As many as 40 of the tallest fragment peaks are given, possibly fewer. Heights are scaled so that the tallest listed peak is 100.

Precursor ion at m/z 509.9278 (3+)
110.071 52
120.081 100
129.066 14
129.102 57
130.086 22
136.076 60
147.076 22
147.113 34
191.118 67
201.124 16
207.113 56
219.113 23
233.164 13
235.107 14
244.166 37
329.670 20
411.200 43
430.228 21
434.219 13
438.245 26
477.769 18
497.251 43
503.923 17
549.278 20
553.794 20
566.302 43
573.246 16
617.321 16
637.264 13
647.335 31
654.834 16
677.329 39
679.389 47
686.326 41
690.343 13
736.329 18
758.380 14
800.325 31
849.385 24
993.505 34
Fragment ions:
147.113: y1
244.166: y2
191.118: y3²⁺
438.245: y4
566.302: y5
679.389: y6
647.335: y11²⁺
235.107: b2
573.246: b5
686.326: b6
849.385: b7
129.102: y1-H2O
130.086: y1-NH3
549.278: y5-NH3
207.113: a2
503.923: precursor-H2O³⁺
110.071: immonium H
120.081: immonium F
136.076: immonium Y
Hits:
  SFSHNLYLQGHPK (almost certain, 99%)
PTMs: none
Chemical formula: C70H102N20O19
Bonds covered: 9 of 12
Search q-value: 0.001
Measured neutral mass: 1526.762 Da
Cleavage: one end was not made by the enzyme
Order not fixed by the main ion series: S1-F2, S3-N5

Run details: Experimental condition: run type: standard; material: synthetic tryptic peptide pool. Instrument: Orbitrap Fusion ETD, HCD. Origin: chemical peptide synthesis.